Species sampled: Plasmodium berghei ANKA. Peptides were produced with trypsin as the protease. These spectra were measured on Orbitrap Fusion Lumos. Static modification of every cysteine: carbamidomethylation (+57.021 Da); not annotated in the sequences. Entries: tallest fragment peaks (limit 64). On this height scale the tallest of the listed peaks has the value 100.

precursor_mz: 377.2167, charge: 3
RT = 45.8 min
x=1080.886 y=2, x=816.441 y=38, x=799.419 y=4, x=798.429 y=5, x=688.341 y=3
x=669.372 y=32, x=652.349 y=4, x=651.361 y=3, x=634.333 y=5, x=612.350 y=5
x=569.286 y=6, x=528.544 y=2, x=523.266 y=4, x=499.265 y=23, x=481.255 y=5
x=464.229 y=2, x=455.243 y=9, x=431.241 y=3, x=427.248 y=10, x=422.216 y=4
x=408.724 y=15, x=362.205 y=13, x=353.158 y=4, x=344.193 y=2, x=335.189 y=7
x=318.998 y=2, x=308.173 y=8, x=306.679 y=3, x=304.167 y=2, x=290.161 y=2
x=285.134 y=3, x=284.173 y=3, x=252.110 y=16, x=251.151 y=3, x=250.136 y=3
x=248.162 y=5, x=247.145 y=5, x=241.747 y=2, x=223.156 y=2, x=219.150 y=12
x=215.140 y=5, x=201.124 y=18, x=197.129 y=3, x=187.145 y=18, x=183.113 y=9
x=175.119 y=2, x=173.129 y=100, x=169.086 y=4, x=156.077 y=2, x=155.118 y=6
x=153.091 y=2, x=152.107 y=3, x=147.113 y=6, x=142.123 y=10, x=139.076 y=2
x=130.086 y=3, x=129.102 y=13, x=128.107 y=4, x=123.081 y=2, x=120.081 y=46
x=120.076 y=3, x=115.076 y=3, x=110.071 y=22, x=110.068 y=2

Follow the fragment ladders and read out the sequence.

The 3+ precursor ion, m/z 377.2167, has neutral mass 1128.628 Da.

y fragments, read from the C-terminus, starting with one water and one proton (19.018):
y1 147.113: +128.095 = K
y2 248.162: +101.049 = T
y3 362.205: +114.043 = N
y4 499.265: +137.060 = H
y5 612.350: +113.085 = L/I
y6 669.372: +57.022 = G
y7 816.441: +147.069 = F
Subtracting the last y ion from MH+: 313.19 = residues not identified by this step

That gives [gap 313.19]FGLHNTK; these steps do not settle the rest. Read L as L or I.

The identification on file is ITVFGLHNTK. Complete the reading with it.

Gap 313.19 -> ITV (313.200)
Whole peptide: calculated 1128.629 Da, measured 1128.628.

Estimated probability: 99%
Ions assigned:
mz,ion
173.129,int TV-CO
120.081,F immonium
816.441,y7
669.372,y6
499.265,y4
110.071,H immonium
201.124,int TV
187.145,a2
252.110,int HN
408.724,y7^2
362.205,y3
129.102,y1-H2O
219.150,int VF-CO
455.243,int FGLH
183.113,int TV-H2O
308.173,int GLH
335.189,y6^2
147.113,y1
215.140,b2
248.162,y2
247.145,int VF
798.429,y7-H2O
481.255,y4-H2O
612.350,y5
799.419,y7-NH3
353.158,int HNT
652.349,y6-NH3
422.216,int GLHN
197.129,b2-H2O
651.361,y6-H2O
251.151,int LH
130.086,y1-NH3
306.679,y5^2
250.136,y4^2
304.167,int VFG
223.156,int LH-CO
344.193,y3-H2O